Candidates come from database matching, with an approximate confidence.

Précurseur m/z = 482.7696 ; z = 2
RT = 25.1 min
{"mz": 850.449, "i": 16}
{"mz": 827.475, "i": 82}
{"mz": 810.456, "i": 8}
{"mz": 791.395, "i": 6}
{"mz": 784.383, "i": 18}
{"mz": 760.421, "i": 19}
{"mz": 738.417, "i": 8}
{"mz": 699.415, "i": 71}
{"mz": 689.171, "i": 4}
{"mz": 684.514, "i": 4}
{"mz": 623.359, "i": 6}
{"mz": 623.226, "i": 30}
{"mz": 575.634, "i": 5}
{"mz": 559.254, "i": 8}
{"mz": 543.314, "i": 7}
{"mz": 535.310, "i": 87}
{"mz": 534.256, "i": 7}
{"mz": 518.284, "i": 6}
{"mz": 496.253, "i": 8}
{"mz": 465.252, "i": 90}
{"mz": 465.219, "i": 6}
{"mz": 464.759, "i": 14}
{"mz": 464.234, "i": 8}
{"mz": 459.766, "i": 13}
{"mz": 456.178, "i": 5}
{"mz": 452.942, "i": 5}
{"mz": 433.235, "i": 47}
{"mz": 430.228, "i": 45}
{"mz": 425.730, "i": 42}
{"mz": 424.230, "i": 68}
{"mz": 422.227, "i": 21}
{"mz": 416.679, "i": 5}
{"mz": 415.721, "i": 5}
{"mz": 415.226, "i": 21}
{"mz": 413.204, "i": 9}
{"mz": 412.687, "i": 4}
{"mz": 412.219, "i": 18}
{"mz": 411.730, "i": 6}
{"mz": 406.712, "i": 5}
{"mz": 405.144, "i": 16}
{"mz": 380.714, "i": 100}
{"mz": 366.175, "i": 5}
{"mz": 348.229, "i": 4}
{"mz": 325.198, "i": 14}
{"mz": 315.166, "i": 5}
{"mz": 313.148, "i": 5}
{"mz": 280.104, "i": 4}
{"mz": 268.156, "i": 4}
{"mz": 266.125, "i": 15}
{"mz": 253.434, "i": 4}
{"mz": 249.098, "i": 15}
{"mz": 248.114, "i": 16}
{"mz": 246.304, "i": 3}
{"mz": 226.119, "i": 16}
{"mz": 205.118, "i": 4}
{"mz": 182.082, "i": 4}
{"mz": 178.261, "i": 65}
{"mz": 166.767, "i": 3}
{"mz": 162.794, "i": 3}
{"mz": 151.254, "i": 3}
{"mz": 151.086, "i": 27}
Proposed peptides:
* HQRIPQSV (prob. 99%)
PTMs: none
Explained intensity: 55%
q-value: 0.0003
Protein's organism: Homo sapiens
Order not fixed by the main ion series: P5-Q6
Peak assignments:
- y2, 205.118
- internal-PQ, 226.119
- b2-H2O, 248.114
- b2-NH3, 249.098
- b2, 266.125
- b4(2+), 268.156
- internal-PQS, 313.148
- y3-H2O, 315.166
- b6(2+), 380.714
- y4-H2O, 412.219
- y4-NH3, 413.204
- b7-H2O(2+), 415.226
- b7-NH3(2+), 415.721
- b3, 422.227
- b7(2+), 424.230
- y4, 430.228
- b4-NH3, 518.284
- b4, 535.310
- y5, 543.314
- y6, 699.415
- b6, 760.421
- y7, 827.475

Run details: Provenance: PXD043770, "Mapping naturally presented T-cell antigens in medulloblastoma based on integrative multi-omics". The sample was obtained from Homo sapiens. Experimental condition: material: brain tumor tissue; clinical group: medulloblastoma; extract: HLA class I immunoprecipitation (W6/32). There was no protease digestion in this experiment. Measured on Orbitrap Fusion Lumos (CID).